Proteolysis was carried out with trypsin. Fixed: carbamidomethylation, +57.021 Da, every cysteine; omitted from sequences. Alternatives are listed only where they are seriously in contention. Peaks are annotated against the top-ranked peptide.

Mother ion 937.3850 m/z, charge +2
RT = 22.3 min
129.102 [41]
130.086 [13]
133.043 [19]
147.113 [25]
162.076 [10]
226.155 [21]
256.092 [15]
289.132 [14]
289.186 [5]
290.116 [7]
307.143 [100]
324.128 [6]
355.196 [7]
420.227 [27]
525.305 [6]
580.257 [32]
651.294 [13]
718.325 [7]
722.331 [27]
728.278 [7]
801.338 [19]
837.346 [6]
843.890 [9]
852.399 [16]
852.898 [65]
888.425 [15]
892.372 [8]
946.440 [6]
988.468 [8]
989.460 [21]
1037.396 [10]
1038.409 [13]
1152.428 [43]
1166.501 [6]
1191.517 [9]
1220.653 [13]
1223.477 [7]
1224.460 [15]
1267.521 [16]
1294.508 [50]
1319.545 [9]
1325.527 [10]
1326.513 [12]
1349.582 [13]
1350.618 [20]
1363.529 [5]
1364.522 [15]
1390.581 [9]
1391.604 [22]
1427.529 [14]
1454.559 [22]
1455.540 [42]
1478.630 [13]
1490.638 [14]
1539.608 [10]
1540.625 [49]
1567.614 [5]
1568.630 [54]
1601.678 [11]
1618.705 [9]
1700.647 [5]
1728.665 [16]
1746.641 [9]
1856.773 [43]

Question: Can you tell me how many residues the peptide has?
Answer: Peptide length = 16 residues.

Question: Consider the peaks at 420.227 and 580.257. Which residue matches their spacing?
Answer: Difference 160.030, in line with cysteine (C) with carbamidomethylation (residue mass 160.031).

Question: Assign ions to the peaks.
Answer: 147.113 y1 +K, 307.143 y2 +C, 420.227 y3 +L, 580.257 y4 +C, 651.294 y5 +A, 722.331 y6 +A, 837.346 y7 +D, 1325.527 y11, 1037.396 b9, 1152.428 b10 +D, 1223.477 b11 +A, 1294.508 b12 +A, 1454.559 b13 +C, 1567.614 b14 +L, 129.102 y1-18, 130.086 y1-17, 289.132 y2-18, 290.116 y2-17, 256.092 b3-18, 133.043 imm. C(cam)

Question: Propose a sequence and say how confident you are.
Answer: {"GSEFQCGRDDAACLCK": "99%"}

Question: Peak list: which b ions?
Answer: b9, b10, b11, b12, b13 and b14.